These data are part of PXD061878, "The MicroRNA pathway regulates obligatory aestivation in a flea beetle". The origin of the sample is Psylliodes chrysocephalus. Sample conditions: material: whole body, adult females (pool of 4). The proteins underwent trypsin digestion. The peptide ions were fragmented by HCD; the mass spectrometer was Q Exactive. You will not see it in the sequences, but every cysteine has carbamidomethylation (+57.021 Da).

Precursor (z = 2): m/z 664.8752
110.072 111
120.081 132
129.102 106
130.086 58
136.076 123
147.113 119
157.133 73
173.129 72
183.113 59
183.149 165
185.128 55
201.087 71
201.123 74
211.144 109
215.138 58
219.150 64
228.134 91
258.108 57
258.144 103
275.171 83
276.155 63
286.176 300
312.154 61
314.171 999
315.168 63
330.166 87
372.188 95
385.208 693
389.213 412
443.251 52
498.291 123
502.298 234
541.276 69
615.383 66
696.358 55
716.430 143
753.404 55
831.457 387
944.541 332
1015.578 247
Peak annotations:
y1: 147.113
y2: 275.171
y3: 389.213
y4: 502.298
y5: 615.383
y6: 716.430
y7: 831.457
y8: 944.541
y9: 1015.578
b2: 201.087
b3: 314.171
b4: 385.208
b5: 498.291
y1-H2O: 129.102
y1-NH3: 130.086
y2-NH3: 258.144
y3-NH3: 372.188
b7-H2O: 696.358
a3: 286.176
int. AL-CO: 157.133
int. AL: 185.128
int. TI: 215.138
int. IN: 228.134
int. IDT-H2O: 312.154
int. IDT: 330.166
int. IDTI: 443.251
Best candidate: [Formyl]-TALAIDTIINQK
Confidence: 0.85
Molecular formula: C58H101N15O20
Error: +0.8 ppm
Cleavages seen: 10 of 11
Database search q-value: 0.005
Protein match: ATP synthase subunit alpha (PSYICH_LOCUS15136, A0A9P0DC57)
Taxon: Psylliodes chrysocephalus